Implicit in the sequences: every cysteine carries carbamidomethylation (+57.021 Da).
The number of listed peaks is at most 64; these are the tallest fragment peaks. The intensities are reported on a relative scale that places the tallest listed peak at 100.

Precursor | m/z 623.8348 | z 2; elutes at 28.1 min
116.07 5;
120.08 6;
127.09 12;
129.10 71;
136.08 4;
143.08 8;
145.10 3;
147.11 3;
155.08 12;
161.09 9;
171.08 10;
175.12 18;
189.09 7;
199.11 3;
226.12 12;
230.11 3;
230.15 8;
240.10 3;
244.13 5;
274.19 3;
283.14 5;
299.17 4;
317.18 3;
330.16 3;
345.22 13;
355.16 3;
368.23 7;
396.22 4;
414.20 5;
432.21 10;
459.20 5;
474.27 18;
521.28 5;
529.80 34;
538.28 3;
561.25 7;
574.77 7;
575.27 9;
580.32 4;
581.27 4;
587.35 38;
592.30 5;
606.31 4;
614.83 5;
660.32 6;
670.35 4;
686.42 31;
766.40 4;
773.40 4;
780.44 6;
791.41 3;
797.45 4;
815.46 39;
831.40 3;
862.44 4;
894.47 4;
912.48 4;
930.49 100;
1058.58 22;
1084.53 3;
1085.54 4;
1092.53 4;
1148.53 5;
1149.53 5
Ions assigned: {"930.49": "y8", "815.46": "y7", "587.35": "y5", "529.80": "y9^2", "686.42": "y6", "1058.58": "y9", "175.12": "y1", "474.27": "y4", "345.22": "y3", "171.08": "b2-18", "432.21": "b4", "161.09": "a2", "230.15": "internal-TK", "561.25": "b5", "189.09": "b2", "660.32": "b6", "414.20": "b4-18", "521.28": "y9-17^2", "614.83": "prec-18^2", "244.13": "internal-KD", "580.32": "y10^2", "797.45": "y7-18", "299.17": "b3-18", "773.40": "b7", "912.48": "y8-18", "274.19": "y2", "317.18": "b3"}
Assignment: STKDEVIEAVR
Match confidence: 99%
Not ruled out: nothing close
Modified residues: none | Formula: C52H91N15O20 | Monoisotopic mass: 1245.6565 Da | Explained intensity: 62% | Bonds covered: 10 of 10 | Neutral mass: 1245.655 Da | Specificity: one end was not made by the enzyme | Residues whose order the peaks leave open: none

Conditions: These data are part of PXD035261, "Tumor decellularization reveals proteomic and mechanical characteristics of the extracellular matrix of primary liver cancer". The material is from Homo sapiens. Protease for the digest: trypsin. How were the spectra acquired? On Orbitrap Fusion Lumos, using HCD.